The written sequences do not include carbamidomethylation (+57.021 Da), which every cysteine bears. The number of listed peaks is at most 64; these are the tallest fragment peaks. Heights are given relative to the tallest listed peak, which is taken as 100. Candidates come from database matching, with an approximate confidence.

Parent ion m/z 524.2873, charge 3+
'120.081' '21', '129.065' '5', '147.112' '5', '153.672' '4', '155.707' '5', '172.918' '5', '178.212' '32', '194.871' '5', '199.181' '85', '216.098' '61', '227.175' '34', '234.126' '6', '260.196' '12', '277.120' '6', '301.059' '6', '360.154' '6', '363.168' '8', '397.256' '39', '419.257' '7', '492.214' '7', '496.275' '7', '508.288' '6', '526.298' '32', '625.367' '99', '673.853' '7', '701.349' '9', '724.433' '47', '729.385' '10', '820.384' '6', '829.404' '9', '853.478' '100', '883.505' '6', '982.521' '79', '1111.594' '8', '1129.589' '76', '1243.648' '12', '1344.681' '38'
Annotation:
147.112	y1 +K
260.196	y2 +L
397.256	y3 +H
526.298	y4 +E
625.367	y5 +V
724.433	y6 +V
853.478	y7 +E
982.521	y8 +E
1129.589	y9 +F
1344.681	y11 +TN
729.385	y12²⁺ +L
227.175	b2 +LL
508.288	y4-H2O
701.349	b6-NH3
829.404	b7-H2O
199.181	a2
216.098	int TN
277.120	int FE
363.168	int TNF
120.081	F immonium
Putative peptide: LLTNFEEVVEHLK
Certainty: firm, 99%
Next best: none
Molecular formula: C72H115N17O22 | Precursor mass error: -0.1 ppm | Cleavages seen: 11 of 12 | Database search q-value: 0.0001 | Protein: Metaxin-1 isoform X1 (LOC113503601, A0A7E5WMU3) | Residues whose order the peaks leave open: T3-N4

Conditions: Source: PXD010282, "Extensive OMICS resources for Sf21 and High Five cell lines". The study's record names Spodoptera frugiperda and Trichoplusia ni. Conditions of this sample: strain: High Five; material: cells; extract: tryptic peptides, high pH reversed-phase prefractionated; method: MaxQuant Andromeda peak list, HCD FTMS. The protein sample was treated with trypsin for digestion. Fragment m/z values are singly charged equivalents where a charge could be assigned, and as recorded otherwise.